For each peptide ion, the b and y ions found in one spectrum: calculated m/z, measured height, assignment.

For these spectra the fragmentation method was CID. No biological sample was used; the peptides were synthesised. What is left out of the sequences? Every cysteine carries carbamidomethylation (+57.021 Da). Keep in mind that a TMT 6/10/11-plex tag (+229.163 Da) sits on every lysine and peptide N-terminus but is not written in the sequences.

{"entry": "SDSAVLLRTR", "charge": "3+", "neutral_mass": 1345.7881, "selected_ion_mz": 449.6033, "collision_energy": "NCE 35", "Mz": [175.119, 273.180, 276.167, 329.722, 379.256, 414.774, 432.268, 515.804, 519.261, 536.322, 545.352, 586.845, 590.298, 658.436, 689.367, 802.451], "rel_int": [23, 9, 18, 14, 14, 36, 91, 9, 18, 23, 23, 32, 100, 14, 64, 14], "label": ["y1", "y4++", "y2", "y5++", "y6++", "y7++", "y3", "y9++", "b3", "b8++", "y4", "b9++", "b4", "y5", "b5", "b6"]}

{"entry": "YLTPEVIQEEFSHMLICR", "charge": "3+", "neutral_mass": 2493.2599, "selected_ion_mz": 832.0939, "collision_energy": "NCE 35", "Mz": [281.163, 335.150, 393.234, 415.212, 448.234, 458.728, 506.318, 532.262, 561.318, 596.784, 607.365, 661.305, 692.358, 704.418, 725.334, 781.876, 833.461, 895.932, 901.962, 916.449, 932.529, 944.458, 967.482, 994.982, 1024.024, 1045.613, 1051.524, 1063.518, 1080.566, 1160.581, 1173.672, 1192.560, 1302.714, 1321.603, 1431.757, 1449.661, 1562.745, 1578.825, 1665.857], "rel_int": [1, 12, 8, 12, 17, 6, 19, 7, 39, 8, 46, 23, 57, 10, 12, 23, 12, 4, 27, 49, 100, 20, 27, 7, 51, 54, 8, 36, 30, 14, 18, 33, 10, 33, 13, 14, 4, 5, 5], "label": ["y4++", "y2", "b1", "y6++", "y3", "y7++", "b2", "y8++", "y4", "y9++", "b3", "y10++", "y5", "b4", "y11++", "y12++", "b5", "y14++", "b13++", "y7", "b6", "y15++", "b14++", "y16++", "b15++", "b7", "y17++", "y8", "b16++", "b17++", "b8", "y9", "b9", "y10", "b10", "y11", "y12", "b11", "b12"]}

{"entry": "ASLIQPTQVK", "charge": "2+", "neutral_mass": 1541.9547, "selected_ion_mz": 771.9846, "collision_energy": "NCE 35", "Mz": [301.207, 376.276, 388.239, 475.344, 501.323, 603.403, 614.407, 704.450, 742.466, 801.503, 929.562, 940.567, 1042.646, 1068.625, 1155.730, 1167.693, 1242.762], "rel_int": [8, 23, 17, 14, 40, 6, 57, 6, 82, 100, 21, 4, 21, 7, 6, 11, 10], "label": ["b1", "y1", "b2", "y2", "b3", "y3", "b4", "y4", "b5", "y5", "y6", "b7", "y7", "b8", "y8", "b9", "y9"]}

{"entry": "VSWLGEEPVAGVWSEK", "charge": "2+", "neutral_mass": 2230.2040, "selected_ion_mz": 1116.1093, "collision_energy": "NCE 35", "Mz": [329.239, 376.276, 416.271, 505.318, 592.350, 602.350, 715.434, 772.456, 778.430, 877.498, 901.498, 908.478, 934.520, 951.994, 1005.557, 1030.541, 1104.625, 1127.593, 1201.678, 1226.662, 1297.699, 1330.720, 1354.720, 1453.789, 1459.763, 1516.785, 1629.869, 1639.868, 1815.948, 1855.943, 1902.980], "rel_int": [3, 10, 11, 6, 16, 31, 44, 13, 29, 8, 38, 1, 30, 2, 27, 78, 1, 4, 100, 16, 20, 23, 6, 18, 6, 40, 11, 3, 7, 6, 17], "label": ["b1", "y1", "b2", "y2", "y3", "b3", "b4", "b5", "y4", "y5", "b6", "y14++", "y6", "y15++", "y7", "b7", "y8", "b8", "y9", "b9", "b10", "y10", "b11", "b12", "y11", "y12", "y13", "b13", "y14", "b15", "y15"]}